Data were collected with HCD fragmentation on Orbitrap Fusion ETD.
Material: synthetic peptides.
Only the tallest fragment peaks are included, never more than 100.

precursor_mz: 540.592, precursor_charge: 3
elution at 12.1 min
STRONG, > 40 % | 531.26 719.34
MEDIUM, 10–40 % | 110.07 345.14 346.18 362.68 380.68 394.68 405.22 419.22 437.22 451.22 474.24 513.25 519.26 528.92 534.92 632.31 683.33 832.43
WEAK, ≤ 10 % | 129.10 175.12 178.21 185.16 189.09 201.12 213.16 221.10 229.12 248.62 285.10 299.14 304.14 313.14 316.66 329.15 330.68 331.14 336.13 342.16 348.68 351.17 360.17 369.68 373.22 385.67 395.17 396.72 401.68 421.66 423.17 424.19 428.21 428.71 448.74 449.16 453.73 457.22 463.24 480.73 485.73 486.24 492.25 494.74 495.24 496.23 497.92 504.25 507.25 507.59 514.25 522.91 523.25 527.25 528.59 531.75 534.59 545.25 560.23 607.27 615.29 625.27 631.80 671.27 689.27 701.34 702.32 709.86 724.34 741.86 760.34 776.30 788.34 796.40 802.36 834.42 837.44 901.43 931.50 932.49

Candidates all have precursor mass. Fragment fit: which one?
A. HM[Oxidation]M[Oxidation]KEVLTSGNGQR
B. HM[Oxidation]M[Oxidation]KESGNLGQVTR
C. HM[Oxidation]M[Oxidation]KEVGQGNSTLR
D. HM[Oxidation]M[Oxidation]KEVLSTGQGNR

Option: D; peptide: HM[Oxidation]M[Oxidation]KEVLSTGQGNR. Count the b and y ions that match: 17 for A, 8 for B, 11 for C and 21 for D.

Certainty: 99%
What each peak is:
719.34 y(7)
531.26 y(5)
632.31 y(6)
519.26 precursor-CH4SO³⁺
832.43 y(8)
394.68 b(6)²⁺
534.92 precursor-NH3³⁺
451.22 b(7)²⁺
110.07 immonium H
474.24 y(4)
345.14 b(5)²⁺
346.18 y(3)
931.50 y(9)
788.34 b(6)
534.59 precursor-H2O³⁺
701.34 y(7)-H2O
201.12 int(LS)
395.17 b(6)²⁺ 13C
724.34 b(6)-CH4SO
689.27 b(5)
702.32 y(7)-NH3
185.16 int(VL-CO)
336.13 b(5)-H2O²⁺
741.86 y(13)²⁺
285.10 b(2)
671.27 b(5)-H2O
709.86 y(13)-CH4SO²⁺
496.23 b(4)-CH4SO
175.12 y(1)
901.43 b(7)
485.73 b(8)-H2O²⁺
837.44 b(7)-CH4SO
229.12 int(EV)
932.49 y(9) 13C
560.23 b(4)
213.16 int(VL)
486.24 b(8)-H2O²⁺ 13C
504.25 int(M[Oxidation]KEV)
221.10 b(2)-CH4SO
385.67 b(6)-H2O²⁺
545.25 b(9)²⁺
360.17 y(7)²⁺
316.66 y(6)²⁺
329.15 y(3)-NH3
189.09 int(ST)
494.74 b(8)²⁺
457.22 y(4)-NH3
351.17 y(7)-H2O²⁺
423.17 int(M[Oxidation]M[Oxidation]K)
625.27 b(5)-CH4SO